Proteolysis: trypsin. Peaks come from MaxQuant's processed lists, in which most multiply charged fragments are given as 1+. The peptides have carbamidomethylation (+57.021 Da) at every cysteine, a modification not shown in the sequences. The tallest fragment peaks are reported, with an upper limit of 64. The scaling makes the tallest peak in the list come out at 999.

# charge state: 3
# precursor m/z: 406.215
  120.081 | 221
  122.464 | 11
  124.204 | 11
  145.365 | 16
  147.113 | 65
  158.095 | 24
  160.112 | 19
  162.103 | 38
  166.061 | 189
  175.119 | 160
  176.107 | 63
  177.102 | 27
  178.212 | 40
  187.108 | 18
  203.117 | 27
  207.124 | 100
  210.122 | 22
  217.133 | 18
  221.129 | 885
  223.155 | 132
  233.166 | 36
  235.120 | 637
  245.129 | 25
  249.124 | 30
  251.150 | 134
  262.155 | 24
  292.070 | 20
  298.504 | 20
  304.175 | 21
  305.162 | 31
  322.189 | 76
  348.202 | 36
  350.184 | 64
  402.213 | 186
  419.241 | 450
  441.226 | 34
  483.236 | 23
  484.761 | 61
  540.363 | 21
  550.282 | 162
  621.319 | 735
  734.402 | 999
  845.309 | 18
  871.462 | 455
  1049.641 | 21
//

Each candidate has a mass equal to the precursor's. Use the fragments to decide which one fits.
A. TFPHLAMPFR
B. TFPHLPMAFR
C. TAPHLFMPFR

Chosen: A (TFPHLAMPFR). Matched b and y fragment ions: 11 for A, 8 for B and 5 for C.

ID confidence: 99%
Assigned peaks: 120.081 = Imm-F, 158.095 = y1-NH3, 175.119 = y1, 207.124 = PH-CO internal, 210.122 = y3(2+), 217.133 = FP-CO internal, 221.129 = a2, 223.155 = HL-CO internal, 235.120 = PH internal, 245.129 = FP internal, 249.124 = b2, 251.150 = HL internal, 304.175 = y2-H2O, 305.162 = y2-NH3, 322.189 = y2, 348.202 = PHL internal, 402.213 = y3-NH3, 419.241 = y3, 483.236 = b4, 484.761 = y8(2+), 550.282 = y4, 621.319 = y5, 734.402 = y6, 871.462 = y7